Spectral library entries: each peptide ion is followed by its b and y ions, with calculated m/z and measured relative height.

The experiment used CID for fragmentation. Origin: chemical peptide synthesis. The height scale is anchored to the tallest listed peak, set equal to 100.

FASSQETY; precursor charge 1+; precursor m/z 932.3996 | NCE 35
peak(283.129, 2) = y2
peak(306.145, 4) = b3
peak(393.177, 4) = b4
peak(412.171, 4) = y3
peak(521.235, 31) = b5
peak(540.230, 12) = y4
peak(627.262, 14) = y5
peak(650.278, 63) = b6
peak(714.294, 23) = y6
peak(751.326, 100) = b7
peak(785.331, 2) = y7

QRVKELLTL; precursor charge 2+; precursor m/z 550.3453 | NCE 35
peak(233.150, 54) = y2
peak(285.167, 13) = b2
peak(346.234, 9) = y3
peak(377.732, 9) = b6^2
peak(384.235, 15) = b3
peak(434.274, 48) = b7^2
peak(459.318, 7) = y4
peak(484.798, 100) = b8^2
peak(486.316, 2) = y8^2
peak(512.330, 28) = b4
peak(641.373, 24) = b5
peak(716.455, 4) = y6
peak(754.457, 39) = b6
peak(815.524, 7) = y7
peak(867.541, 89) = b7

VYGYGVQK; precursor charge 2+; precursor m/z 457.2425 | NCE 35
peak(147.113, 1) = y1
peak(263.139, 26) = b2
peak(275.171, 1) = y2
peak(320.160, 4) = b3
peak(407.708, 4) = y7^2
peak(431.261, 5) = y4
peak(483.224, 2) = b4
peak(594.325, 4) = y5
peak(639.314, 2) = b6
peak(651.346, 100) = y6
peak(767.372, 2) = b7
peak(814.409, 10) = y7